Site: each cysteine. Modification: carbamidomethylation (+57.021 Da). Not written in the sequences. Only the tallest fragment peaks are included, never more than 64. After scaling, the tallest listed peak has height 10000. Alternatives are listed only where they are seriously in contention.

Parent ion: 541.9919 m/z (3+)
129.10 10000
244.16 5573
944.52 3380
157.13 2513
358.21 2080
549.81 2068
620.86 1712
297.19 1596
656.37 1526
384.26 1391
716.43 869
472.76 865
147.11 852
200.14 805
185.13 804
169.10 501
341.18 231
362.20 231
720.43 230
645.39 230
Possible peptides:
#1 ALKAPAKPMAAIVAGSK, probability 99%
Formula: C73H130N20O19S
Theoretical neutral mass: 1622.9542 Da
Error: -0.2 ppm
Measured neutral mass: 1622.954 Da
Stretches of unproven order: A1-L2, P5-K7, P8-M9, A11-V13, A14-S16
Ions assigned:
129.10: y1-H2O+
147.11: y1+
157.13: a2+
185.13: b2+
297.19: KAP internal
362.20: y4+
384.26: b4+
472.76: y10++
620.86: y13++
645.39: y7+
656.37: y14++
716.43: y8+
720.43: y15++
944.52: y10+

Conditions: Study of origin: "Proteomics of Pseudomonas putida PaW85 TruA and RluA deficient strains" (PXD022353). The specimen is from Pseudomonas putida KT2440. Conditions of this sample: strain: PaW85 (KT2440 isogenic); material: whole cells; genotype: truA deletion; medium: M9 glucose + casamino acids; time: mid-log phase. The digesting enzyme was trypsin. Analysis was carried out on LTQ Orbitrap XL.